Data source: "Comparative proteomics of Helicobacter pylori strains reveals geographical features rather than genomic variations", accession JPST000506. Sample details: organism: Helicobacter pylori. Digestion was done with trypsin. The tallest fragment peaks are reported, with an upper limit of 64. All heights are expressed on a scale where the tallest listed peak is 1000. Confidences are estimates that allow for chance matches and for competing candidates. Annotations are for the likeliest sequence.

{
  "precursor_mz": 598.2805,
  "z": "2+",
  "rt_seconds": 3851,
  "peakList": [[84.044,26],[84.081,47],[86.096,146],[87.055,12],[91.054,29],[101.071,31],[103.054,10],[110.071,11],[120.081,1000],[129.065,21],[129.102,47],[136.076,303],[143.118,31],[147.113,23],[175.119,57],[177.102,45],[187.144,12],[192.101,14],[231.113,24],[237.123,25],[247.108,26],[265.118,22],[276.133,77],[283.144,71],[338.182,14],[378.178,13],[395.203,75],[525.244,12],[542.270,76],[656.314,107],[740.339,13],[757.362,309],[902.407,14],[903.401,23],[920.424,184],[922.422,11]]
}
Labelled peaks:
175.119	y_1+ +R
338.182	y_2+ +Y
395.203	y_3+ +G
542.270	y_4+ +F
656.314	y_5+ +N
757.362	y_6+ +T
920.424	y_7+ +Y
129.065	b_2+ +AG
276.133	b_3+ +F
378.178	y_3-NH3+
525.244	y_4-NH3+
740.339	y_6-NH3+
902.407	y_7-H2O+
903.401	y_7-NH3+
101.071	a_2+
237.123	internal-YT-CO
247.108	internal-YT-H2O
265.118	internal-YT
87.055	N immonium
120.081	F immonium
136.076	Y immonium
First choice: AGFYTNFGYR
Confidence: 99%
Modifications: none
Molecular formula: C57H74N14O15
Precursor mass error: +0.5 ppm
Share of listed intensity explained: 81%
Cleavages seen: 8 of 9
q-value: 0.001
Peptide ends: one end was not made by the enzyme
Order not shown by the fragments: A1-G2